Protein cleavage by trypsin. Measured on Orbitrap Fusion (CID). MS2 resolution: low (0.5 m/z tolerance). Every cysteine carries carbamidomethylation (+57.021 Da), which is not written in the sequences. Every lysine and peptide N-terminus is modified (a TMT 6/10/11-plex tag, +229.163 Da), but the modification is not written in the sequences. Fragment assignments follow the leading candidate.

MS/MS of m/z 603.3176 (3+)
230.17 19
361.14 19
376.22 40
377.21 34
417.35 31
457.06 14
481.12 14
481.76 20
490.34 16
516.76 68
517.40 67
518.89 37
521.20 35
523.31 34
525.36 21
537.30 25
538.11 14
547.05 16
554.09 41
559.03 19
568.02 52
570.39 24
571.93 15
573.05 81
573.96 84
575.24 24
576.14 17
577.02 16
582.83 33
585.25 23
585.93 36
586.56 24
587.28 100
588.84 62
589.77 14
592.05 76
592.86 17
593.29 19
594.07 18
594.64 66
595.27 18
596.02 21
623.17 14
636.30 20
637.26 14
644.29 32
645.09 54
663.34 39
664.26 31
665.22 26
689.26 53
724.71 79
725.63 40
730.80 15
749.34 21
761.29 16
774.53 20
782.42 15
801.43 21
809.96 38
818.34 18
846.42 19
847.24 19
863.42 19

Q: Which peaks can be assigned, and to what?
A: 361.14 is y3 +GER, 521.20 is y4 +C, 481.76 is b7²⁺, 516.76 is b8²⁺ +A, 644.29 is b11²⁺ +LAA, 724.71 is b12²⁺ +C, 575.24 is y5-NH3, 663.34 is b4 or y6

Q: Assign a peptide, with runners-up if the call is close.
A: FSAQAVQALAACGER (99%)